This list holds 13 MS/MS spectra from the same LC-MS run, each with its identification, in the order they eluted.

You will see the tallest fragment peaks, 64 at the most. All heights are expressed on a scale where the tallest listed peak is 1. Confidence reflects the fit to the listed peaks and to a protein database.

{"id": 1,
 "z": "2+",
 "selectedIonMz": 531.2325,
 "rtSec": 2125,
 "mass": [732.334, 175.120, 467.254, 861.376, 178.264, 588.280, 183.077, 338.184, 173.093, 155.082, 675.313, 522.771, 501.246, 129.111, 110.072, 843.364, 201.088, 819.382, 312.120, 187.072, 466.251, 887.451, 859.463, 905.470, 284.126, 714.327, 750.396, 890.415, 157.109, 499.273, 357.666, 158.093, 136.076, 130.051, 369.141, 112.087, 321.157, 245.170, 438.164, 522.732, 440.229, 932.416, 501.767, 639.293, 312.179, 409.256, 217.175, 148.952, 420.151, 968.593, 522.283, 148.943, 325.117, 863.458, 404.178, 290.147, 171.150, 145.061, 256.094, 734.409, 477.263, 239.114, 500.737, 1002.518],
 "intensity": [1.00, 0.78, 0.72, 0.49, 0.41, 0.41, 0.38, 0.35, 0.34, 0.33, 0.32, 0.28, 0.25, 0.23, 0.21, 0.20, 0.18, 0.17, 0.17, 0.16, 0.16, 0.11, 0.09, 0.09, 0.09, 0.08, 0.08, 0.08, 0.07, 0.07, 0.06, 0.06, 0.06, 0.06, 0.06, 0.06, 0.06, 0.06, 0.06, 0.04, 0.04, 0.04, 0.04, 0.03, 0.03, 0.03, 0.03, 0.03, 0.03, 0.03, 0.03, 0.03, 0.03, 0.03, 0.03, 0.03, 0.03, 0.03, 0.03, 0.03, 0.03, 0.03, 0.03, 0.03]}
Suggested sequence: EAEGSSYYR
Conf.: firm, 99%
Theoretical neutral mass: 1060.4462 Da; Explained intensity: 58%; Bond coverage: 8 of 8; Precursor neutral mass: 1060.450 Da; Order not shown by the fragments: none
Fragment matches: 112.087 = R-NH3 immonium, 136.076 = Y immonium, 145.061 = internal-GS, 157.109 = y1-H2O, 158.093 = y1-NH3, 173.093 = a2, 175.120 = y1, 183.077 = b2-H2O, 187.072 = internal-EG, 201.088 = b2, 312.120 = b3-H2O, 321.157 = y2-NH3, 338.184 = y2, 357.666 = y6-H2O++, 369.141 = b4-H2O, 501.246 = y3, 588.280 = y4, 675.313 = y5, 714.327 = y6-H2O, 732.334 = y6, 843.364 = y7-H2O, 861.376 = y7, 932.416 = y8

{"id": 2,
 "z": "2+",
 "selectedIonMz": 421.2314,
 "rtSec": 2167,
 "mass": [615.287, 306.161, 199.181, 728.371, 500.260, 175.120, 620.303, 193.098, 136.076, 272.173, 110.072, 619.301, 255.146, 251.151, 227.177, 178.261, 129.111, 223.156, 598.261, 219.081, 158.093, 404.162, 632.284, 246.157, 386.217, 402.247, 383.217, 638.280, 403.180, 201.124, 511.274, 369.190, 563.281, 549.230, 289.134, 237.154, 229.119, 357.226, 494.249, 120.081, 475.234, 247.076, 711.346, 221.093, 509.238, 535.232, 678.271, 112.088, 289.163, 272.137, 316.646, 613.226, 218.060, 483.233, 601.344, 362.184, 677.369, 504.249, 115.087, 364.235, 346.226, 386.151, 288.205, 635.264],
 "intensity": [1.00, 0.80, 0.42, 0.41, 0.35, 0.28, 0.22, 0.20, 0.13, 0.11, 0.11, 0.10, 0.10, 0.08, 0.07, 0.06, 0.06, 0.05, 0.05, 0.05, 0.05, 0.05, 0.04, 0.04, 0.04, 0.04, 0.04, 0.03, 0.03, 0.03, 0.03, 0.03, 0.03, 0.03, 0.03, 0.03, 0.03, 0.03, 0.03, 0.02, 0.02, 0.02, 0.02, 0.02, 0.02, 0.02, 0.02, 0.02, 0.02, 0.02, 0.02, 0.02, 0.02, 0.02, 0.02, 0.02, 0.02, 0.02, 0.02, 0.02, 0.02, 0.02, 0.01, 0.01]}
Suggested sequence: LLDNNPR
Conf.: firm, 99%
Theoretical neutral mass: 840.4454 Da; Explained intensity: 53%; Bond coverage: 6 of 6; Precursor neutral mass: 840.448 Da; Order not shown by the fragments: none
Fragment matches: 112.088 = R-NH3 immonium, 158.093 = y1-NH3, 175.120 = y1, 199.181 = a2, 201.124 = internal-LD-CO, 227.177 = b2, 229.119 = internal-LD, 255.146 = y2-NH3, 272.173 = y2, 369.190 = y3-NH3, 386.217 = y3, 483.233 = y4-NH3, 500.260 = y4, 598.261 = y5-NH3, 615.287 = y5, 711.346 = y6-NH3, 728.371 = y6

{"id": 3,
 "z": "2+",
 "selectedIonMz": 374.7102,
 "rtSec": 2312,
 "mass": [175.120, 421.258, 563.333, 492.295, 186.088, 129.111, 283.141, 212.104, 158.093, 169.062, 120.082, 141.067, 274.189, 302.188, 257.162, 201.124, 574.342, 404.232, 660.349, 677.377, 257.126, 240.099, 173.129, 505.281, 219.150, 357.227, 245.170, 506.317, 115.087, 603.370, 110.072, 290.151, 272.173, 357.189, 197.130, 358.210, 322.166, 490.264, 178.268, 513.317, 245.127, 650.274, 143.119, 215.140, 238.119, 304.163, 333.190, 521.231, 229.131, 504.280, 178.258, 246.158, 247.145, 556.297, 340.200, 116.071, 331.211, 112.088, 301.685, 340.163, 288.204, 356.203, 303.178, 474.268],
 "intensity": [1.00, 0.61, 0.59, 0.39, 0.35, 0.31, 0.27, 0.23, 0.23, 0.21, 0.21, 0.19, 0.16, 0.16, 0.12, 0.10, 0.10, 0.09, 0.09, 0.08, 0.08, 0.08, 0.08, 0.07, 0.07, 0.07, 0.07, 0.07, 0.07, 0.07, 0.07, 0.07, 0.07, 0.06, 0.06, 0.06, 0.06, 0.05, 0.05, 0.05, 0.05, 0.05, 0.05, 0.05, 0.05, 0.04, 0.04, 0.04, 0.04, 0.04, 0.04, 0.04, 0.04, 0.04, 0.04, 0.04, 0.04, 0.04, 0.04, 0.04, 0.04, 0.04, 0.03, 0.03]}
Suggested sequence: ANAAFVR
Conf.: firm, 99%
Theoretical neutral mass: 747.4028 Da; Explained intensity: 58%; Bond coverage: 6 of 6; Precursor neutral mass: 747.406 Da; Order not shown by the fragments: none
Fragment matches: 112.088 = R-NH3 immonium, 120.082 = F immonium, 158.093 = a2, 169.062 = b2-NH3, 175.120 = y1, 186.088 = b2, 219.150 = internal-FV-CO, 229.131 = a3, 240.099 = b3-NH3, 247.145 = internal-FV, 257.126 = b3, 257.162 = y2-NH3, 274.189 = y2, 290.151 = internal-AAF, 404.232 = y3-NH3, 421.258 = y3, 492.295 = y4, 563.333 = y5, 660.349 = y6-NH3, 677.377 = y6

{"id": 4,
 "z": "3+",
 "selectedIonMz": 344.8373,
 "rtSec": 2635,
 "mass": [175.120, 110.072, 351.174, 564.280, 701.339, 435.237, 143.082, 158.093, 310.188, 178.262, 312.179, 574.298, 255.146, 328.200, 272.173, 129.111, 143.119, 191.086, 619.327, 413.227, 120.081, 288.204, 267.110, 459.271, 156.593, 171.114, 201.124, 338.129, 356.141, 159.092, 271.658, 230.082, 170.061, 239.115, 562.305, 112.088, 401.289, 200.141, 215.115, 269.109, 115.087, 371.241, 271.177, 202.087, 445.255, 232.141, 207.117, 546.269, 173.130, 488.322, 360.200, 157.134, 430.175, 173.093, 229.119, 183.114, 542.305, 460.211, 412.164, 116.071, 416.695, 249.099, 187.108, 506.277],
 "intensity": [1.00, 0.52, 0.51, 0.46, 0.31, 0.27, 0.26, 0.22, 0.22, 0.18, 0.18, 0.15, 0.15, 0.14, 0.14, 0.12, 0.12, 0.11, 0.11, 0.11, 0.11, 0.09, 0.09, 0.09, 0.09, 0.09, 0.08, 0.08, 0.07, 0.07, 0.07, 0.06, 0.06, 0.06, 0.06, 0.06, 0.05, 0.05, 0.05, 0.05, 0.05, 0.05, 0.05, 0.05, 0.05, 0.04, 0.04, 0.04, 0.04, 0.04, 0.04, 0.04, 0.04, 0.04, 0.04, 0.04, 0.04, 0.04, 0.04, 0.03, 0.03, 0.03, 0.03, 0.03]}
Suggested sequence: LSMHEYPR
Conf.: firm, 99%
Theoretical neutral mass: 1031.4859 Da; Explained intensity: 57%; Bond coverage: 7 of 7; Precursor neutral mass: 1031.490 Da; Order not shown by the fragments: none
Fragment matches: 110.072 = H immonium, 112.088 = R-NH3 immonium, 158.093 = y1-NH3, 173.130 = a2, 175.120 = y1, 183.114 = b2-H2O, 201.124 = b2, 239.115 = internal-HE-CO, 249.099 = internal-HE-H2O, 255.146 = y2-NH3, 267.110 = internal-HE, 269.109 = internal-MH, 272.173 = y2, 338.129 = internal-SMH-H2O, 351.174 = y5++, 356.141 = internal-SMH, 412.164 = internal-HEY-H2O, 416.695 = y6++, 430.175 = internal-HEY, 435.237 = y3, 460.211 = y7++, 546.269 = y4-H2O, 564.280 = y4, 701.339 = y5

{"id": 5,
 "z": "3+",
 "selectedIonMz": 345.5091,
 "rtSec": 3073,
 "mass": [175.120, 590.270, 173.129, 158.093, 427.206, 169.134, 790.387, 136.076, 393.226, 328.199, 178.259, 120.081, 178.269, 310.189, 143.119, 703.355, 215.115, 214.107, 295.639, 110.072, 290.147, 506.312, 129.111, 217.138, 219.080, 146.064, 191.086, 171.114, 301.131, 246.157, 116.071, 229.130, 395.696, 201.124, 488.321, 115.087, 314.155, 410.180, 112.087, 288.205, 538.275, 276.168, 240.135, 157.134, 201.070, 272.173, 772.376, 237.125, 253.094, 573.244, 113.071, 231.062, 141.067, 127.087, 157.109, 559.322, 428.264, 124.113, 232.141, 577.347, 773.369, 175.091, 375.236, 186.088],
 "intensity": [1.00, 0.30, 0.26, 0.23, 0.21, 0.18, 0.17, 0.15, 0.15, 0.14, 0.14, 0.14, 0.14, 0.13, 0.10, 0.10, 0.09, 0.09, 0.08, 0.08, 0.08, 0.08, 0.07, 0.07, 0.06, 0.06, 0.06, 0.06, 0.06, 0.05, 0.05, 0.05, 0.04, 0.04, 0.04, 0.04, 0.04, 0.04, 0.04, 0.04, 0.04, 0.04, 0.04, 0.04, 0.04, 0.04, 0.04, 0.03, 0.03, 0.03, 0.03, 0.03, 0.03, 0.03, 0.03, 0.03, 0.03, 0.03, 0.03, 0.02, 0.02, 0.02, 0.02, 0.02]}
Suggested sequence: IMSLYHDR
Conf.: firm, 99%
Theoretical neutral mass: 1033.5015 Da; Explained intensity: 59%; Bond coverage: 6 of 7; Precursor neutral mass: 1033.505 Da; Order not shown by the fragments: I1-M2
Fragment matches: 110.072 = H immonium, 112.087 = R-NH3 immonium, 136.076 = Y immonium, 157.109 = y1-H2O, 158.093 = y1-NH3, 173.129 = internal-SL-CO, 175.120 = y1, 191.086 = internal-MS-CO, 201.070 = internal-MS-H2O, 201.124 = internal-SL, 214.107 = y3++, 217.138 = a2, 219.080 = internal-MS, 253.094 = internal-HD, 290.147 = y2, 295.639 = y4++, 301.131 = internal-YH, 314.155 = b3-H2O, 395.696 = y6++, 410.180 = y3-NH3, 427.206 = y3, 573.244 = y4-NH3, 590.270 = y4, 703.355 = y5, 772.376 = y6-H2O, 790.387 = y6

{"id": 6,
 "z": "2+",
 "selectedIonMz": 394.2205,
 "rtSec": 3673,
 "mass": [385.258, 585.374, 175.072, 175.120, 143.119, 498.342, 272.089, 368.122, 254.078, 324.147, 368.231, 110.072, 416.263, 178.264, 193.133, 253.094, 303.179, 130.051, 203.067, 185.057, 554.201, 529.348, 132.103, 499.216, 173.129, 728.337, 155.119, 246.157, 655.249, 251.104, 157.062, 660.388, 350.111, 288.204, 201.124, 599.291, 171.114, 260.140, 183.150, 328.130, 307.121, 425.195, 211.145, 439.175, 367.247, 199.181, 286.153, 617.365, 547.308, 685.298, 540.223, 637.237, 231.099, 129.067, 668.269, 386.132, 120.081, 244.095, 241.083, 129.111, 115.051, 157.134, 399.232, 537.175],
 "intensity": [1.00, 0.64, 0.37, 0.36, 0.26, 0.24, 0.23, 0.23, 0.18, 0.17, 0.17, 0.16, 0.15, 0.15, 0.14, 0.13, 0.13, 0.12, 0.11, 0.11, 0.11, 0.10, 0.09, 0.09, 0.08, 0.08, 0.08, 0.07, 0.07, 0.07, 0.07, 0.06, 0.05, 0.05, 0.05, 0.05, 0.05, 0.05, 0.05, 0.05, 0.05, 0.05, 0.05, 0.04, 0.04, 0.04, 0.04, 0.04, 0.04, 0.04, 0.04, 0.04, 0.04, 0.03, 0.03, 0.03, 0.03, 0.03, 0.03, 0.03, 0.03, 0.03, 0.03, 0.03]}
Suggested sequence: DSSLPLR
Conf.: firm, 99%
Theoretical neutral mass: 786.4236 Da; Explained intensity: 49%; Bond coverage: 5 of 6; Precursor neutral mass: 786.426 Da; Order not shown by the fragments: D1-S2
Fragment matches: 173.129 = internal-SL-CO, 175.072 = a2, 175.120 = y1, 183.150 = internal-LP-CO, 185.057 = b2-H2O, 201.124 = internal-SL, 203.067 = b2, 211.145 = internal-LP, 272.089 = b3-H2O, 288.204 = y2, 367.247 = y3-H2O, 368.231 = y3-NH3, 385.258 = y3, 498.342 = y4, 585.374 = y5

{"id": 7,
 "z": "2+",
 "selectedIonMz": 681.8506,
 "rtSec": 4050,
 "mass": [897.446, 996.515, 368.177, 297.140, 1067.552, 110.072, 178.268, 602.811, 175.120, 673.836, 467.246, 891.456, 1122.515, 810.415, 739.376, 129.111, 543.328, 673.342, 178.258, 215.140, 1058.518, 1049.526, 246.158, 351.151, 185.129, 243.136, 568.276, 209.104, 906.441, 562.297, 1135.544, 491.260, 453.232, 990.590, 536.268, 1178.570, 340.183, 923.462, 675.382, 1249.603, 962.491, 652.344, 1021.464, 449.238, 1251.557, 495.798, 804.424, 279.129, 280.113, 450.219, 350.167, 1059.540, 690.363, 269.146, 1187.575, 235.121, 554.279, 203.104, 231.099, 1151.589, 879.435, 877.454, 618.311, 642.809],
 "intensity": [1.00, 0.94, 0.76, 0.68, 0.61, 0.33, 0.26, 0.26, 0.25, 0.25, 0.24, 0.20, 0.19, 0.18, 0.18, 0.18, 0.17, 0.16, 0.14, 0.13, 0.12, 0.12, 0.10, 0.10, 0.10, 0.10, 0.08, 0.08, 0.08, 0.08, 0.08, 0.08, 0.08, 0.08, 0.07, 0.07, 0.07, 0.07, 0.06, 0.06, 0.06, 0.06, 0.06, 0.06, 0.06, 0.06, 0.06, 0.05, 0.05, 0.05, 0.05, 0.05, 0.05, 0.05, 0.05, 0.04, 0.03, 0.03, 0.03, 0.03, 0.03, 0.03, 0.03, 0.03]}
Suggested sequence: IAESASELASGTAR
Conf.: good, 90%
Theoretical neutral mass: 1361.6787 Da; Explained intensity: 14%; Bond coverage: 11 of 13; Precursor neutral mass: 1361.687 Da; Order not shown by the fragments: S10-T12
Fragment matches: 175.120 = y1, 185.129 = b2, 246.158 = y2, 491.260 = y5, 562.297 = y6, 673.342 = precursor-NH3++, 675.382 = y7, 804.424 = y8, 891.456 = y9, 962.491 = y10, 1049.526 = y11, 1178.570 = y12, 1249.603 = y13
Probably co-isolated: IETDSEM(+15.99)PASLR, 2+, precursor 682.82. Ions: 243.136 = b2, 543.328 = y5, 690.363 = y6, 906.441 = y8, 1021.464 = y9, 1122.515 = y10, 1251.557 = y11

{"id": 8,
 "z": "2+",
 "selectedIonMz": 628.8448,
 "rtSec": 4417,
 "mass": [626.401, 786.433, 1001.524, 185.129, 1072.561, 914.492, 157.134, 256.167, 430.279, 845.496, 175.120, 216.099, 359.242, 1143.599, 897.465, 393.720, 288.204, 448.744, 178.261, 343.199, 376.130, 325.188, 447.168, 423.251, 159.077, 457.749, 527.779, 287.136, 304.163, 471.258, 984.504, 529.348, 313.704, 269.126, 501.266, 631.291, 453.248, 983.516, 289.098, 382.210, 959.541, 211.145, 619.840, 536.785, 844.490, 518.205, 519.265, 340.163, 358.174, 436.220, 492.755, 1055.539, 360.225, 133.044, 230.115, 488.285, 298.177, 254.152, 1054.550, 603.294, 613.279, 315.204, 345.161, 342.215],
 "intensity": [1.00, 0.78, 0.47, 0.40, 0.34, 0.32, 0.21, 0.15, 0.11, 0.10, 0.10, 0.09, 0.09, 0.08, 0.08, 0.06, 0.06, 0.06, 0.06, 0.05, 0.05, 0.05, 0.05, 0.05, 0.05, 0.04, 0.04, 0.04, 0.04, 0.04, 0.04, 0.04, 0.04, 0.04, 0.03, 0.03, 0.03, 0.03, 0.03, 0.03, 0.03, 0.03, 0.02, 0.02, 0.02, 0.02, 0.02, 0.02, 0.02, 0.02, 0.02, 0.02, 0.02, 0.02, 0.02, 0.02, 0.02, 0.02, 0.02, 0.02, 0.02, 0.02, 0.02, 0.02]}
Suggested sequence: LAASQC(+57.02)PVAAIR
Conf.: firm, 99%
Theoretical neutral mass: 1255.6707 Da; Explained intensity: 90%; Bond coverage: 11 of 11; Precursor neutral mass: 1255.675 Da; Order not shown by the fragments: none
Fragment matches: 133.044 = C(cam) immonium, 157.134 = a2, 159.077 = internal-AS, 175.120 = y1, 185.129 = b2, 216.099 = internal-SQ, 230.115 = internal-AAS, 256.167 = b3, 269.126 = internal-ASQ-H2O, 287.136 = internal-ASQ, 288.204 = y2, 289.098 = internal-QC(+57.02), 313.704 = y6++, 315.204 = a4, 325.188 = b4-H2O, 342.215 = y3-NH3, 343.199 = b4, 358.174 = internal-AASQ, 359.242 = y3, 376.130 = internal-SQC(+57.02), 393.720 = y7++, 430.279 = y4, 447.168 = internal-ASQC(+57.02), 453.248 = b5-H2O, 457.749 = y8++, 471.258 = b5, 492.755 = y9-NH3++, 501.266 = y9++, 527.779 = y10-H2O++, 529.348 = y5, 536.785 = y10++, 603.294 = a6, 613.279 = b6-H2O, 619.840 = precursor-H2O++, 626.401 = y6, 631.291 = b6, 786.433 = y7, 897.465 = y8-NH3, 914.492 = y8, 983.516 = y9-H2O, 984.504 = y9-NH3, 1001.524 = y9, 1054.550 = y10-H2O, 1055.539 = y10-NH3, 1072.561 = y10, 1143.599 = y11

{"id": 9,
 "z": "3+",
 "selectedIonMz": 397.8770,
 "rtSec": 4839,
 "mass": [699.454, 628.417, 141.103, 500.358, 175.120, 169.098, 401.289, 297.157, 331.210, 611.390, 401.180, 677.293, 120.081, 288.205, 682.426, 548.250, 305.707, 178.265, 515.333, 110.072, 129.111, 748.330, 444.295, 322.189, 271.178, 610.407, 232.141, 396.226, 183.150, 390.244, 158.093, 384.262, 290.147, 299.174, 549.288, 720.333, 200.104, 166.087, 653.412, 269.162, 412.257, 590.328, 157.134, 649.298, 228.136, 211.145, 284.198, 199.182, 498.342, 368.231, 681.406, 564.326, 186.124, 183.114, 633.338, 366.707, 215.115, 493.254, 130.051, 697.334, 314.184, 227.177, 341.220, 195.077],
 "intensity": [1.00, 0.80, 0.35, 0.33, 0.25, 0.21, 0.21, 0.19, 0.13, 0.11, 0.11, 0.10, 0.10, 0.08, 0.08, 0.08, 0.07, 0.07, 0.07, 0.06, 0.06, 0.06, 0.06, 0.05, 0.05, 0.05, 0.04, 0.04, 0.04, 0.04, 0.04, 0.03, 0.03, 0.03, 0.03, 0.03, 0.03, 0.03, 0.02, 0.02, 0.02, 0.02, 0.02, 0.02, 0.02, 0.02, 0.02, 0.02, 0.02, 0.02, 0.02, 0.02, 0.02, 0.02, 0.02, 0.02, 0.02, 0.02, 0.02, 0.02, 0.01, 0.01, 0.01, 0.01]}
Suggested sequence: REDFEAIVGR
Conf.: firm, 99%
Theoretical neutral mass: 1190.6044 Da; Explained intensity: 21%; Bond coverage: 7 of 9; Precursor neutral mass: 1190.609 Da; Order not shown by the fragments: R1-D3
Fragment matches: 120.081 = F immonium, 158.093 = y1-NH3, 175.120 = y1, 215.115 = y2-NH3, 232.141 = y2, 284.198 = internal-AIV, 314.184 = y3-NH3, 331.210 = y3, 341.220 = internal-AIVG, 396.226 = y7++, 401.180 = b3, 444.295 = y4, 515.333 = y5, 548.250 = b4, 649.298 = a5, 677.293 = b5, 720.333 = a6, 748.330 = b6

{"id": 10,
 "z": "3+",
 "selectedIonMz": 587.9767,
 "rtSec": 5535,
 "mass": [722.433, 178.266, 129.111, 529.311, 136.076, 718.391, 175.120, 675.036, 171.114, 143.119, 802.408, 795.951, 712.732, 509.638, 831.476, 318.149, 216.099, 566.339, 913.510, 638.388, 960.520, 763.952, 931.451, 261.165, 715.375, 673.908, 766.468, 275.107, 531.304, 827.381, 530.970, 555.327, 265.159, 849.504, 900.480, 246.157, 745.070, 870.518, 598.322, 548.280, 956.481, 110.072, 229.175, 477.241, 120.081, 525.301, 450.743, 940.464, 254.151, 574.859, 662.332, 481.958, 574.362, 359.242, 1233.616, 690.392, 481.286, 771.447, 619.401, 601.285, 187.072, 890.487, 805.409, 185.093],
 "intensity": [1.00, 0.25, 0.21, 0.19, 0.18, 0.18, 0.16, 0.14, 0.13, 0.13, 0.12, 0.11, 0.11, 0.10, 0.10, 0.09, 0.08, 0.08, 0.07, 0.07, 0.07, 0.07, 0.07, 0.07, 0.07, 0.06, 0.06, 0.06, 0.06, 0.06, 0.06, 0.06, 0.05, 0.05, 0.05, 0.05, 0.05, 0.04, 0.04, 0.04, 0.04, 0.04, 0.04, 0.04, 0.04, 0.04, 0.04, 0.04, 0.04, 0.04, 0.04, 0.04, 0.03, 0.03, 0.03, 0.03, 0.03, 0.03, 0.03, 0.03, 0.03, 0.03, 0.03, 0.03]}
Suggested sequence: RIVEGYLESGEPLGSR
Conf.: good, 90%
Theoretical neutral mass: 1760.9057 Da; Explained intensity: 24%; Bond coverage: 7 of 15; Precursor neutral mass: 1760.908 Da; Order not shown by the fragments: R1-G5, G10-E11, P12-S15
Fragment matches: 136.076 = Y immonium, 175.120 = y1, 265.159 = y5++, 529.311 = y5, 555.327 = b5, 690.392 = a6, 715.375 = y7, 718.391 = b6, 802.408 = y8, 831.476 = b7, 931.451 = y9, 960.520 = b8, 1233.616 = b11

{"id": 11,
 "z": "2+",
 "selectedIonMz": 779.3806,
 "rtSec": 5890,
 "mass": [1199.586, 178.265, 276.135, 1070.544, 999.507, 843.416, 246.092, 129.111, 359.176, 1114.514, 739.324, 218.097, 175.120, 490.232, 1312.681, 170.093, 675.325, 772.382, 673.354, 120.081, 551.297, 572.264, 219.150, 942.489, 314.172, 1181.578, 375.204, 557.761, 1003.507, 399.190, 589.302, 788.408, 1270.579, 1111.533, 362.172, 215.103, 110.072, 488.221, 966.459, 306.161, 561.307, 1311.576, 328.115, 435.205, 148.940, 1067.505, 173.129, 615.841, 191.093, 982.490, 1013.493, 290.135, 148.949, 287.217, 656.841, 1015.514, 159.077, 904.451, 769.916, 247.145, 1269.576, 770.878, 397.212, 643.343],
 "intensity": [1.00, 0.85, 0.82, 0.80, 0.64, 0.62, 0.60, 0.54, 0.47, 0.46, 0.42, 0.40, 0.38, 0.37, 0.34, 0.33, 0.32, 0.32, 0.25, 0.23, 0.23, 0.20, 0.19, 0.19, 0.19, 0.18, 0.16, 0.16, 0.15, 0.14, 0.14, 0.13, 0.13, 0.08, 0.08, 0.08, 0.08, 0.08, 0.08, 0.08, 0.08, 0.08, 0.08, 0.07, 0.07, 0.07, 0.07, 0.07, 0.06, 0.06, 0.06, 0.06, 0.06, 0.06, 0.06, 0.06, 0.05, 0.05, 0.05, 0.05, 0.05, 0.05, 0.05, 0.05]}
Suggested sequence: NMIEAGVATVHEMR
Conf.: firm, 99%
Theoretical neutral mass: 1556.7439 Da; Explained intensity: 47%; Bond coverage: 11 of 13; Precursor neutral mass: 1556.747 Da; Order not shown by the fragments: N1-M2, T9-V10
Fragment matches: 110.072 = H immonium, 175.120 = y1, 218.097 = a2, 246.092 = b2, 306.161 = y2, 314.172 = internal-IEA, 359.176 = b3, 435.205 = y3, 488.221 = b4, 572.264 = y4, 656.841 = y12++, 772.382 = y6, 843.416 = y7, 942.489 = y8, 982.490 = y9-NH3, 999.507 = y9, 1070.544 = y10, 1181.578 = y11-H2O, 1199.586 = y11, 1312.681 = y12

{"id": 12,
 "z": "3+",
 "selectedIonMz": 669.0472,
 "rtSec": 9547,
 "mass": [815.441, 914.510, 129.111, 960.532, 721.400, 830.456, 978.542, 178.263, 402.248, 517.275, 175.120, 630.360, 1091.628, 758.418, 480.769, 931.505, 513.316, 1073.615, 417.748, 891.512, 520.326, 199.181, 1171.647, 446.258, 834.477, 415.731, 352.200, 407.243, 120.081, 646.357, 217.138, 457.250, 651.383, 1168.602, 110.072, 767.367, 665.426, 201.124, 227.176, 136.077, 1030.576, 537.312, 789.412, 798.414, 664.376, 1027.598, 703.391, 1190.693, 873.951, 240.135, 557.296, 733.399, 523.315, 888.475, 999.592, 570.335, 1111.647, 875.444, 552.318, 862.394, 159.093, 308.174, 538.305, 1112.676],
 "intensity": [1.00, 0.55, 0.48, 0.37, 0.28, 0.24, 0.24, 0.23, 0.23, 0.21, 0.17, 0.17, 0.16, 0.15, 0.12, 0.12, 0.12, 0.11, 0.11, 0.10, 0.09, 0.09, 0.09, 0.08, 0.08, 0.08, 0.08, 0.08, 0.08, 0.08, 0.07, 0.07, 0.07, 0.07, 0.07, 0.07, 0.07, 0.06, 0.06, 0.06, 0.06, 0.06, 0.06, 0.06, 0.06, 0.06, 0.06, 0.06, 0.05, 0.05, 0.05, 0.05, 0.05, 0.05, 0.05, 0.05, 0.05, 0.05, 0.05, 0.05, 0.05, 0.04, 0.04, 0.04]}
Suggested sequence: HGIVLGSGLGSLVGQLDGAVR
Conf.: firm, 99%
Theoretical neutral mass: 2004.1116 Da; Explained intensity: 62%; Bond coverage: 15 of 20; Precursor neutral mass: 2004.120 Da; Order not shown by the fragments: H1-I3, G6-S7, G18-V20
Fragment matches: 110.072 = H immonium, 175.120 = y1, 201.124 = internal-SL, 308.174 = b3, 352.200 = b8-H2O++, 402.248 = y4, 407.243 = b4, 417.748 = b9++, 446.258 = b10++, 480.769 = b11-H2O++, 517.275 = y5, 520.326 = b5, 537.312 = b12-H2O++, 630.360 = y6, 664.376 = b7, 703.391 = b8-H2O, 721.400 = b8, 758.418 = y7, 798.414 = y8-NH3, 815.441 = y8, 891.512 = b10, 914.510 = y9, 960.532 = b11-H2O, 978.542 = b11, 1027.598 = y10, 1073.615 = b12-H2O, 1091.628 = b12, 1171.647 = y12, 1190.693 = b13

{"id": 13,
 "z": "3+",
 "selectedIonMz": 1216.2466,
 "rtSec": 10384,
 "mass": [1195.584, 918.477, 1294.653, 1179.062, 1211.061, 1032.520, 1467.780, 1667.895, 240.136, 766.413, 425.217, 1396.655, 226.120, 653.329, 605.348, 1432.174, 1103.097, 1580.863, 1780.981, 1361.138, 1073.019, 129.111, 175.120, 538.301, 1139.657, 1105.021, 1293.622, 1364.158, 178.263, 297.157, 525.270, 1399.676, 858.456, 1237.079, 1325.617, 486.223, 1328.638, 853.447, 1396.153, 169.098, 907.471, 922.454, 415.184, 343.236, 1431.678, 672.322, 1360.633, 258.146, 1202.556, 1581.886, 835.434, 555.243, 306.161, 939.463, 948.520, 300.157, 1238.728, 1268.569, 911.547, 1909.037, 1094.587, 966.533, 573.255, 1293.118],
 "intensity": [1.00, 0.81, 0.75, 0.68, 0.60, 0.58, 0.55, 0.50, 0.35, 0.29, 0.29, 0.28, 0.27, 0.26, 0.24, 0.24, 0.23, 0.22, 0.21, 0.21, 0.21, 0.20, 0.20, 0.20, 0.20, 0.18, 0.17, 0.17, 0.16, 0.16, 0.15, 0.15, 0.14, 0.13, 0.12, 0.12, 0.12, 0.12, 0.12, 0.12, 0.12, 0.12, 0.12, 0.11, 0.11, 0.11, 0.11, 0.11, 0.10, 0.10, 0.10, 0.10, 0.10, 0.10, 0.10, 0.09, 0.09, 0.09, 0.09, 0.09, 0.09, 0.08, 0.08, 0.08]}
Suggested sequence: VSAIDADLAAALDPDSEDRVTQLENDQVLM(+15.99)EMR
Conf.: good, 85%
Theoretical neutral mass: 3645.7138 Da; Explained intensity: 34%; Bond coverage: 12 of 32; Precursor neutral mass: 3645.718 Da; Order not shown by the fragments: V1-A3, I4-D7, A11-L12, P14-D15, S16-D18, R19-D26, Q27-E31
Fragment matches: 169.098 = b2-H2O, 175.120 = y1, 240.136 = b3-H2O, 258.146 = b3, 306.161 = y2, 672.322 = b7, 858.456 = y7-CH4SO, 907.471 = y15-CH4SO++, 922.454 = y7, 939.463 = y15++, 1073.019 = y18-CH4SO++, 1105.021 = y18++, 1179.062 = y20-CH4SO++, 1202.556 = y20-NH3++, 1211.061 = y20++, 1268.569 = y21++, 1328.638 = y23-CH4SO++, 1360.633 = y23++, 1361.138 = y23++ isotope, 1364.158 = y24-CH4SO++, 1396.153 = y24++, 1396.655 = y24++ isotope, 1399.676 = y25-CH4SO++, 1431.678 = y25++, 1432.174 = y25++ isotope

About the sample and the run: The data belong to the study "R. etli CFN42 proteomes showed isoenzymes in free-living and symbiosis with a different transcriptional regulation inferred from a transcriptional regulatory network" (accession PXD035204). Source organism: Rhizobium etli CFN 42. Sample conditions: strain: CFN42; material: bacteroids from root nodules; setting: symbiosis with Phaseolus vulgaris; time: 18 days post-inoculation. The proteins were cleaved with trypsin. Tandem mass spectra were obtained on LTQ by means of HCD fragmentation.